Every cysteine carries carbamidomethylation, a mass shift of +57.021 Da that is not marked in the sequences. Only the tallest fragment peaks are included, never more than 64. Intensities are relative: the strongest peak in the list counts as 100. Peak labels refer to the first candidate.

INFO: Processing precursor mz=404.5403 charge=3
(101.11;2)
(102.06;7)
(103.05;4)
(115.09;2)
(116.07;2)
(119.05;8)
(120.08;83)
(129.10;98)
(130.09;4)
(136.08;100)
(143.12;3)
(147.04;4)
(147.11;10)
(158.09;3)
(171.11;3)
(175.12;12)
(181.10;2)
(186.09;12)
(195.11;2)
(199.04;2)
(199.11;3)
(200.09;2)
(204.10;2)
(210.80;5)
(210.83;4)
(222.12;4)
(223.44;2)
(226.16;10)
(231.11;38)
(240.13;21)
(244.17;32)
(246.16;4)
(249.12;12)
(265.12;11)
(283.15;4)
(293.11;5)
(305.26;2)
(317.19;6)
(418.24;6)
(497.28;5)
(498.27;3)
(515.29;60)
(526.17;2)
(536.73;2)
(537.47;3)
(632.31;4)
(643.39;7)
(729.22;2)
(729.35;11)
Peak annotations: [(175.12, "y1"), (246.16, "y2"), (317.19, "y3"), (418.24, "y4"), (515.29, "y5"), (643.39, "y6"), (158.09, "y1-NH3"), (497.28, "y5-H2O"), (498.27, "y5-NH3"), (102.06, "a1"), (249.12, "a2"), (171.11, "PT-CO internal"), (181.10, "PT-H2O internal"), (199.11, "PT internal"), (226.16, "KP internal"), (265.12, "YE-CO internal"), (293.11, "YE internal"), (101.11, "K immonium"), (120.08, "F immonium"), (136.08, "Y immonium")]
Shortlist:
1. EFYEKPTAAR, 99%
Modified residues: none | Precursor mass error: +0.7 ppm | Share of listed intensity explained: 54% | Bond coverage: 6 of 9 | From protein: Small ribosomal subunit protein bS21 (rpsU, A0A1K0IGZ8) | Organism: Cupriavidus necator | Measured neutral mass: 1210.599 Da | Residues the ladder does not order: E1-E4

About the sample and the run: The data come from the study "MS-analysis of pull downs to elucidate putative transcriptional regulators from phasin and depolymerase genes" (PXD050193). The analysed material came from Cupriavidus necator H16. Sample conditions: strain: Re2058/pCB113 (derived from H16); material: promoter pull-down eluate from crude protein extract; medium: mineral salts medium with canola oil and urea; treatment: promoter DNA pull-down. The enzyme used for digestion was trypsin. Measured on Q Exactive HF. Peaks come from MaxQuant's processed lists, in which most multiply charged fragments are given as 1+.